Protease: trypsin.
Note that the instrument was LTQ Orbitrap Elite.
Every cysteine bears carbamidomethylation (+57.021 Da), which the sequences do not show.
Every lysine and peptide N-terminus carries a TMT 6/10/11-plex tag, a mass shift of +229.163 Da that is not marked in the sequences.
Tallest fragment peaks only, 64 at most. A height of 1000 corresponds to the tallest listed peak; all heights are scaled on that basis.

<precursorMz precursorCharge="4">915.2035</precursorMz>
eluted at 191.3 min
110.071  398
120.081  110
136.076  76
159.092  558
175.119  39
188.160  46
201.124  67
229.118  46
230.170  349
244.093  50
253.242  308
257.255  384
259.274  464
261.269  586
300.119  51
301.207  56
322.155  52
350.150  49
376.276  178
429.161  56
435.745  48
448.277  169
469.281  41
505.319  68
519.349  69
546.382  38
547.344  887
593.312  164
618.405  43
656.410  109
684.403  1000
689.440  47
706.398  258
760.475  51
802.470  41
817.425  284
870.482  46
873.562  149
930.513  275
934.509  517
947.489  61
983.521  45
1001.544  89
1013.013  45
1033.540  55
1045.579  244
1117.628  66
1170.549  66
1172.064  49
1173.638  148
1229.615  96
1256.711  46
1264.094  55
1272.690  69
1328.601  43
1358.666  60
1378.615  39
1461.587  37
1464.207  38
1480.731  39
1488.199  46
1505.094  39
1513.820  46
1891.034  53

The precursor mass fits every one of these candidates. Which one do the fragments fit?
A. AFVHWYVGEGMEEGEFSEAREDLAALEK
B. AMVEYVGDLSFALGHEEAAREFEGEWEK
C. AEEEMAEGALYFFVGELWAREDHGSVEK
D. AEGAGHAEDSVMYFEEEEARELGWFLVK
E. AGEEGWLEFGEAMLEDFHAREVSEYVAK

Select A (AFVHWYVGEGMEEGEFSEAREDLAALEK).

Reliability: 99%
Labelled peaks: 110.071 [imm(H)]; 120.081 [imm(F)]; 136.076 [imm(Y)]; 159.092 [imm(W)]; 201.124 [int DL-CO]; 229.118 [int DL]; 230.170 [cleaved tag]; 244.093 [int GEG]; 301.207 [b1]; 322.155 [int WY-CO]; 350.150 [int WY]; 376.276 [y1]; 435.745 [b5^2+]; 448.277 [b2]; 505.319 [y2]; 519.349 [a3]; 547.344 [b3]; 618.405 [y3]; 656.410 [a4]; 684.403 [b4]; 689.440 [y4]; 760.475 [y5]; 870.482 [b5]; 873.562 [y6]; 947.489 [y15^2+]; 1033.540 [b6]; 1117.628 [y8]; 1256.711 [y9-NH3]